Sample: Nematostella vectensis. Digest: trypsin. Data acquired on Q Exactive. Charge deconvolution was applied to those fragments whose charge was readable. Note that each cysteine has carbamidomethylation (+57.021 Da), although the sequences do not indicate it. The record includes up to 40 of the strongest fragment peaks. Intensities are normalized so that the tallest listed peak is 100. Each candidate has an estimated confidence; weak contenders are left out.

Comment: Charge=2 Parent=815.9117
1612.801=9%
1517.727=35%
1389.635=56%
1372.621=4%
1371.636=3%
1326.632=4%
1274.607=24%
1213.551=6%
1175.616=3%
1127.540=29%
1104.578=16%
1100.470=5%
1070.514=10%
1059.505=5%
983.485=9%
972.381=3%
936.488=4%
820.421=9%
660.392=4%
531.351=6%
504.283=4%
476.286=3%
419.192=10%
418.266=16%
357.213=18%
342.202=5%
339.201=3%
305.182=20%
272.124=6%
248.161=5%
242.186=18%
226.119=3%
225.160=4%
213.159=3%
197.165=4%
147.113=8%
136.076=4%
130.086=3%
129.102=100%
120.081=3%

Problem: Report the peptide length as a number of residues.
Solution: Its length is 14 residues.

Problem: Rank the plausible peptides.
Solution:
  LKDFGSYCEILGTK, 0.99

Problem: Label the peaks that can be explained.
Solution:
147.11: y1
248.16: y2
305.18: y3
418.27: y4
531.35: y5
660.39: y6
820.42: y7
983.49: y8
1070.51: y9
1127.54: y10
1274.61: y11
1389.64: y12
1517.73: y13
242.19: b2
357.21: b3
504.28: b4
1100.47: b9
1213.55: b10
1326.63: b11
129.10: y1-H2O
130.09: y1-NH3
225.16: b2-NH3
339.20: b3-H2O
476.29: a4
120.08: F immonium
136.08: Y immonium

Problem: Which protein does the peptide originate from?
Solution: Opine dehydrogenase domain-containing protein (NEMVEDRAFT_v1g179381, A7RLH1), residues 153 to 166.